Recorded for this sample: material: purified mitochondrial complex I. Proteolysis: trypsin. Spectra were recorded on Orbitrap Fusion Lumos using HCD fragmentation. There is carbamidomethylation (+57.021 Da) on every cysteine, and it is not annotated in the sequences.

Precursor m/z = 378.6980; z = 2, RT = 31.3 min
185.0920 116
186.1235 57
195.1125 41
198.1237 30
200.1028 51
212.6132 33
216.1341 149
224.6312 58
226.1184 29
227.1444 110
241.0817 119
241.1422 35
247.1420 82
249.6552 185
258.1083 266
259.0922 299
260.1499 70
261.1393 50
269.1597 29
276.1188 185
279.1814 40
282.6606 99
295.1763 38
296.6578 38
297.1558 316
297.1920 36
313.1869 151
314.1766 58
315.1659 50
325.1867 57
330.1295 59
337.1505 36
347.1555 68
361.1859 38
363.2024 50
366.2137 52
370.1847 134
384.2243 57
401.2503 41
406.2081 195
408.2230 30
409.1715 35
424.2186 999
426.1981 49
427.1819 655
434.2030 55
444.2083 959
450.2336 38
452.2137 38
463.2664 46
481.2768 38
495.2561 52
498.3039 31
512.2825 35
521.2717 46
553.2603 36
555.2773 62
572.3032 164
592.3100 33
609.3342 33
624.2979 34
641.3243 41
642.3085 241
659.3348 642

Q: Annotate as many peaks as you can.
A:
* 276.1188 = y2
* 347.1555 = y3
* 444.2083 = y4
* 572.3032 = y5
* 659.3348 = y6
* 185.0920 = b2
* 313.1869 = b3
* 481.2768 = b5
* 241.1422 = b5^2
* 609.3342 = b6
* 258.1083 = y2-18
* 259.0922 = y2-17
* 330.1295 = y3-17
* 426.1981 = y4-18
* 427.1819 = y4-17
* 555.2773 = y5-17
* 641.3243 = y6-18
* 642.3085 = y6-17
* 295.1763 = b3-18
* 463.2664 = b5-18
* 592.3100 = b6-17
* 296.6578 = b6-17^2
* 370.1847 = p-17^2
* 198.1237 = int(SK-18)
* 200.1028 = int(AQ)
* 216.1341 = int(SK)
* 297.1558 = int(PAQ)
* 297.1920 = int(KPA)
* 384.2243 = int(SKPA)

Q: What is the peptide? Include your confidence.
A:
  PSKPAQE (0.99)

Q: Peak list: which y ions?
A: y2, y3, y4, y5 and y6.